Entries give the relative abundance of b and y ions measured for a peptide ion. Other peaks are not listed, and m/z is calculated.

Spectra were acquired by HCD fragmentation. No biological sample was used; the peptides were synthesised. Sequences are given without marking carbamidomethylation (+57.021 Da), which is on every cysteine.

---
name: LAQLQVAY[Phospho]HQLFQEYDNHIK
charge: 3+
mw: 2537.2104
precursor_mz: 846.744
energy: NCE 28
peaks:
  1306.643: 120  # y10
  1213.070: 90  # y19++
  1193.559: 460  # y9
  1113.523: 789  # y17++
  1056.981: 230  # y16++
  1046.490: 320  # y8
  992.951: 999  # y15++
  943.417: 689  # y14++
  918.432: 400  # y7
  907.898: 220  # y13++
  789.389: 400  # y6
  786.384: 110  # y12++
  626.326: 110  # y5
  616.795: 230  # b10++
  554.330: 100  # b5
  511.299: 250  # y4
  426.271: 100  # b4
  313.187: 979  # b3
  185.128: 320  # b2
  147.113: 90  # y1

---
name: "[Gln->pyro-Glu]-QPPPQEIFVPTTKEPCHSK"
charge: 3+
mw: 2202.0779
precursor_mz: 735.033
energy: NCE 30
peaks:
  1430.710: 58  # y12
  1283.641: 81  # y11
  1184.573: 616  # y10
  1087.520: 81  # y9
  998.004: 534  # y17++
  986.472: 93  # y8
  949.477: 372  # y16++
  900.951: 46  # y15++
  885.425: 105  # y7
  836.933: 116  # b15++
  773.383: 46  # b7
  772.401: 174  # y13++
  757.330: 151  # y6
  715.858: 105  # y12++
  660.299: 267  # b6
  642.324: 267  # y11++
  628.287: 488  # y5
  592.790: 999  # y10++
  544.264: 35  # y9++
  531.256: 70  # b5
  493.740: 70  # y8++
  443.216: 35  # y7++
  371.204: 93  # y3
  306.145: 151  # b3
  234.145: 151  # y2
  209.092: 952  # b2
  147.113: 279  # y1

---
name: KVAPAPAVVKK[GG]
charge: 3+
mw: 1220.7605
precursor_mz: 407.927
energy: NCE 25
peaks:
  961.619: 10  # b10
  923.567: 10  # y8
  833.524: 30  # b9
  826.515: 20  # y7
  755.477: 180  # y6
  734.456: 50  # b8
  658.425: 270  # y5
  635.388: 320  # b7
  587.388: 310  # y4
  497.806: 50  # y9++
  488.319: 290  # y3
  467.298: 999  # b5
  462.287: 60  # y8++
  413.761: 10  # y7++
  396.261: 110  # b4
  389.251: 300  # y2
  378.242: 549  # y6++
  367.732: 20  # b8++
  318.197: 70  # b7++
  299.208: 120  # b3
  294.197: 40  # y4++
  282.679: 200  # b6++
  261.156: 70  # y1
  244.663: 20  # y3++
  234.152: 20  # b5++
  228.171: 70  # b2
  198.634: 10  # b4++

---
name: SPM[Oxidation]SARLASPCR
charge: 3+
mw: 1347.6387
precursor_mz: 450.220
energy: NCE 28
peaks:
  1017.526: 24  # y9
  930.494: 49  # y8
  859.457: 268  # y7
  631.311: 219  # y11++
  590.271: 49  # y5
  582.784: 999  # y10++
  519.234: 146  # y4
  509.267: 878  # y9++
  465.751: 219  # y8++
  459.229: 24  # b9++
  432.202: 146  # y3
  430.232: 853  # y7++
  415.713: 98  # b8++
  380.195: 49  # b7++
  352.181: 24  # y6++
  332.127: 49  # b3
  323.652: 49  # b6++
  216.605: 49  # y3++
  185.092: 341  # b2
  175.119: 73  # y1

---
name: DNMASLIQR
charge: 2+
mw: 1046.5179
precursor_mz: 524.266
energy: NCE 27
peaks:
  818.455: 500  # y7
  687.415: 949  # y6
  616.378: 999  # y5
  529.346: 220  # y4
  519.187: 20  # b5
  432.155: 90  # b4
  416.262: 250  # y3
  409.731: 50  # y7++
  361.118: 300  # b3
  303.178: 150  # y2
  230.077: 889  # b2
  175.119: 100  # y1

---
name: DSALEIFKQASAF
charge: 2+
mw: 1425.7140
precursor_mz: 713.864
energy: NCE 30
peaks:
  1103.573: 266  # b10
  1040.541: 500  # y9
  1032.536: 183  # b9
  911.499: 416  # y8
  798.414: 882  # y7
  651.346: 433  # y6
  629.314: 300  # b6
  516.230: 649  # b5
  387.187: 516  # b4
  274.103: 999  # b3
  237.123: 616  # y2
  203.066: 183  # b2
  166.086: 966  # y1

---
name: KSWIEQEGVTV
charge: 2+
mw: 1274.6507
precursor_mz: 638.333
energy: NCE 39
peaks:
  1057.531: 30  # b9
  958.463: 140  # b8
  901.441: 30  # b7
  772.399: 90  # b6
  644.340: 100  # b5
  515.298: 110  # b4
  402.214: 60  # b3
  386.703: 10  # b6++
  322.674: 10  # b5++
  219.134: 999  # y2
  216.134: 50  # b2
  118.086: 410  # y1

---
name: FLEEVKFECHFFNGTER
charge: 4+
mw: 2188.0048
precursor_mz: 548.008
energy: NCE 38
peaks:
  1443.611: 30  # y11
  1296.543: 60  # y10
  1167.500: 140  # y9
  1007.469: 190  # y8
  900.412: 20  # y14++
  870.410: 679  # y7
  835.891: 60  # y13++
  786.357: 220  # y12++
  746.408: 20  # b6
  723.342: 999  # y6
  722.309: 290  # y11++
  648.775: 50  # y10++
  584.254: 130  # y9++
  576.274: 559  # y5
  519.245: 20  # b4
  504.238: 140  # y8++
  462.231: 300  # y4
  405.209: 90  # y3
  390.202: 20  # b3
  304.162: 90  # y2
  261.160: 150  # b2
  175.119: 539  # y1

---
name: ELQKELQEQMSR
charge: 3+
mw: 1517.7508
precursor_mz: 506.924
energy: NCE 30
peaks:
  998.515: 60  # b8
  891.435: 50  # y7
  869.473: 100  # b7
  778.351: 500  # y6
  741.414: 360  # b6
  650.293: 999  # y5
  628.330: 829  # b5
  521.250: 549  # y4
  499.761: 40  # b8++
  499.287: 160  # b4
  446.221: 20  # y7++
  393.191: 440  # y3
  371.193: 90  # b3
  314.669: 40  # b5++
  262.151: 300  # y2
  250.147: 30  # b4++
  175.119: 140  # y1

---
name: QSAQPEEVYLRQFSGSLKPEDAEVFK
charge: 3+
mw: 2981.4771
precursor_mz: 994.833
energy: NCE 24
peaks:
  1284.653: 999  # y22++
  934.452: 400  # y8
  593.329: 200  # y5
  415.194: 300  # b4
  294.181: 100  # y2
  287.135: 200  # b3
  216.098: 100  # b2

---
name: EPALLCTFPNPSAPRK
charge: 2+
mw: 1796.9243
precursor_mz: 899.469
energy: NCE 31
peaks:
  1651.826: 40  # b15
  1571.836: 60  # y14
  1500.799: 80  # y13
  1387.715: 430  # y12
  1327.635: 10  # b12
  1274.631: 789  # y11
  1114.600: 370  # y10
  1013.553: 310  # y9
  932.455: 30  # b8
  866.484: 999  # y8
  834.948: 60  # y15++
  786.422: 20  # y14++
  785.386: 30  # b7
  769.432: 120  # y7
  750.903: 40  # y13++
  694.361: 50  # y12++
  684.339: 40  # b6
  655.389: 260  # y6
  637.819: 50  # y11++
  558.336: 20  # y5
  524.308: 80  # b5
  507.280: 20  # y9++
  471.304: 70  # y4
  433.746: 10  # y8++
  411.224: 130  # b4
  400.267: 190  # y3
  298.140: 110  # b3
  227.103: 30  # b2
  147.113: 110  # y1

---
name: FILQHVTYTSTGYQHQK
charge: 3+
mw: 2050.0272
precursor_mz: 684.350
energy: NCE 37
peaks:
  1412.680: 90  # y12
  1313.612: 310  # y11
  1212.564: 160  # y10
  1103.588: 30  # b9
  1049.501: 300  # y9
  1002.541: 110  # b8
  948.453: 480  # y8
  861.421: 380  # y7
  839.477: 230  # b7
  760.374: 729  # y6
  738.430: 320  # b6
  703.352: 240  # y5
  639.361: 290  # b5
  540.289: 220  # y4
  525.254: 60  # y9++
  502.302: 60  # b4
  474.730: 40  # y8++
  431.214: 240  # y7++
  420.242: 50  # b7++
  412.230: 999  # y3
  380.690: 160  # y6++
  374.244: 100  # b3
  352.180: 60  # y5++
  275.171: 270  # y2
  261.160: 789  # b2
  147.113: 270  # y1